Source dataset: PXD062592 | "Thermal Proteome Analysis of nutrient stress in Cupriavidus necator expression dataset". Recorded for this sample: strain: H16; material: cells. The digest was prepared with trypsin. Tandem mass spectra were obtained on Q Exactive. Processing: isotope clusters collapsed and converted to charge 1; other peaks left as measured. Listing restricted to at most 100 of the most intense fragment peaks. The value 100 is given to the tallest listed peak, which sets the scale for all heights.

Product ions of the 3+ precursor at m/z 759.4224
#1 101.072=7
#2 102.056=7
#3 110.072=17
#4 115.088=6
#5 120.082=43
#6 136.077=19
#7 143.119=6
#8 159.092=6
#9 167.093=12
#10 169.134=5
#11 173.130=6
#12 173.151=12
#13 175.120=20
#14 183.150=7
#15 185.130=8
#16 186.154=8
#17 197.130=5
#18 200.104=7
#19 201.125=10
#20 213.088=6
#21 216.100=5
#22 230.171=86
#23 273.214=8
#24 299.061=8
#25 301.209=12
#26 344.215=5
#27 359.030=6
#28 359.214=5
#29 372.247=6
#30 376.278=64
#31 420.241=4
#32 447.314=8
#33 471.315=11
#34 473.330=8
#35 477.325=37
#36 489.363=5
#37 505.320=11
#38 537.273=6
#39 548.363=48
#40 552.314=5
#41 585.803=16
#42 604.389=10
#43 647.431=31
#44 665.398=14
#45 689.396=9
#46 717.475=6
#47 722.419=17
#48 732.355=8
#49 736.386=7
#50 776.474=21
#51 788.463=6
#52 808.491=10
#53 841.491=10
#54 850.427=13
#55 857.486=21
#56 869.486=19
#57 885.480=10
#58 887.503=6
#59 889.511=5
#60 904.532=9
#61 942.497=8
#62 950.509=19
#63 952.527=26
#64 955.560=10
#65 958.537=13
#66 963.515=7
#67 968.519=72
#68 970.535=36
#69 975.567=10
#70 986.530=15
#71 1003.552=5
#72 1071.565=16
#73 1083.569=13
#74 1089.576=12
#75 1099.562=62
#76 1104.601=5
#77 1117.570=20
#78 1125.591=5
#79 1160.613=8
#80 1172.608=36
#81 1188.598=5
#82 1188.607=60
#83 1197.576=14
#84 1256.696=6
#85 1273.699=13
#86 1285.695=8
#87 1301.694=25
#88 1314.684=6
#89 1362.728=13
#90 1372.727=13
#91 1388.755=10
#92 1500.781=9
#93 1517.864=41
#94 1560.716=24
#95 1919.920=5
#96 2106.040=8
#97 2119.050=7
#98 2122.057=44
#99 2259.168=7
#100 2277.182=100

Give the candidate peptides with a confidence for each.
1) [TMT6plex]-AGLH[Carbamidomethyl]GFTM[Oxidation]ALAQEVATK[TMT6plex] (90%)

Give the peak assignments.
101.07 = Imm-Q; 102.06 = Imm-E; 110.07 = Imm-H; 120.08 = Imm-F; 185.13 = internal AL; 200.10 = internal AQ; 230.17 = cleaved tag; 273.21 = a1; 301.21 = b1; 376.28 = y1; 471.32 = b3; 477.33 = y2; 548.36 = y3; 585.80 = b9-18^2; 647.43 = y4; 665.40 = b4; 722.42 = b5; 776.47 = y5; 841.49 = a6; 869.49 = b6; 887.50 = y6-17; 904.53 = y6; 952.53 = b7-18; 958.54 = y7-17; 970.54 = b7; 975.57 = y7; 1089.58 = a8; 1099.56 = b8-18; 1117.57 = b8; 1160.61 = a9; 1188.61 = b9; 1273.70 = a10; 1301.69 = b10; 1372.73 = b11; 1500.78 = b12

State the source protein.
Acetoacetyl-CoA reductase (phaB, P14697), residues 158 to 174.

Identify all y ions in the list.
y1, y2, y3, y4, y5, y6 and y7.

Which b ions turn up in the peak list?
b1, b3, b4, b5, b6, b7, b8, b9, b10, b11 and b12.